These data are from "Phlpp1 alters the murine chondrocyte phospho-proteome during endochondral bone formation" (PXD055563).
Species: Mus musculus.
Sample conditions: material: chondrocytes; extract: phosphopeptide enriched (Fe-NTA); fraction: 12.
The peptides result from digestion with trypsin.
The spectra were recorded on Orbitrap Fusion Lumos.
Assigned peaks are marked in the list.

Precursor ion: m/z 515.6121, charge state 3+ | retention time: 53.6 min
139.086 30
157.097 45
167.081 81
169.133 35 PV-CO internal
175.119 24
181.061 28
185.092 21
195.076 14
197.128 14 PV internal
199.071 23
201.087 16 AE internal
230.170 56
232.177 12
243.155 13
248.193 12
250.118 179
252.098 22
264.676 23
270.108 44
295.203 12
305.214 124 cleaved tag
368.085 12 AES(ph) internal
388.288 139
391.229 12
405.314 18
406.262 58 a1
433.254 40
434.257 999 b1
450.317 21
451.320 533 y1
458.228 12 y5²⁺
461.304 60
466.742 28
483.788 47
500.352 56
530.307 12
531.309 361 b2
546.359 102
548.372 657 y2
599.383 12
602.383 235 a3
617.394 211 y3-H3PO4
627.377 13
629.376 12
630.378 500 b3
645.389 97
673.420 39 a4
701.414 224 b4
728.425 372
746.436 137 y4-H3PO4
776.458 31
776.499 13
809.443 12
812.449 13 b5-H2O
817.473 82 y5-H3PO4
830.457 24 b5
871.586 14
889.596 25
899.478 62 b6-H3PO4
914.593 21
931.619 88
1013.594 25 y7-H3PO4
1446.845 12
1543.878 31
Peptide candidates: {"(tmtpro)-EPVAES(ph)PK(tmtpro)": 0.99}
Molecular formula: C53[13C]14H112N11[15N]4O23P
Calculated mass: 1543.8144 Da
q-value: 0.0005
Source protein: Leukocyte receptor cluster member 8 homolog (Leng8, Q8CBY3)
Location: 347-354